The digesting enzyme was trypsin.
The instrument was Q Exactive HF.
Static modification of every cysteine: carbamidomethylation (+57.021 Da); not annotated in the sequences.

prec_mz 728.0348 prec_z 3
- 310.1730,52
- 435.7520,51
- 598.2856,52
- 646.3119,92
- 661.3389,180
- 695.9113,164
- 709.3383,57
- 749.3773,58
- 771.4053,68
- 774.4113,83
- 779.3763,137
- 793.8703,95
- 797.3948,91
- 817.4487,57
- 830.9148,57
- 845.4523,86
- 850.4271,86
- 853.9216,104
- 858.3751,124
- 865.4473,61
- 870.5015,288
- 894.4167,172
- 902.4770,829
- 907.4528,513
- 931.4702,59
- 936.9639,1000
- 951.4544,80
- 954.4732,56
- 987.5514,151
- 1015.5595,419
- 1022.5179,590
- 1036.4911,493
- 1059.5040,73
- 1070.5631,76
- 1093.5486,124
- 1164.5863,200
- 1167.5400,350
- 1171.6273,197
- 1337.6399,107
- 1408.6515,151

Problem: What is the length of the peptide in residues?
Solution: Its length is 19 residues.

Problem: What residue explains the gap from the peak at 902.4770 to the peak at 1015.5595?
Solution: That is a gap of 113.0825, so it matches leucine or isoleucine (L/I) (residue mass 113.0841).

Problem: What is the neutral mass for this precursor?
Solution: By the relation M = (m/z − 1.00728) × 3, M is 2181.083 Da.

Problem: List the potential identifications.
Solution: RQFQTIAGLMEGTARPDYK
Probability: 99%

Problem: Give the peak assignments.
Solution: 310.1730: y2; 661.3389: b5; 749.3773: y6; 774.4113: b6; 830.9148: b15^2; 845.4523: b7; 850.4271: y7; 902.4770: b8; 907.4528: y8; 936.9639: b17^2; 1015.5595: b9; 1036.4911: y9; 1167.5400: y10; 1337.6399: y12

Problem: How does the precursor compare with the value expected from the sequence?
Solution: The expected m/z is 728.0406, making the error -8.0 ppm.

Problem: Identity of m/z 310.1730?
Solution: The ion y2 gives the peak at m/z 310.1730; it corresponds to the last 2 residues (YK), charge 1+.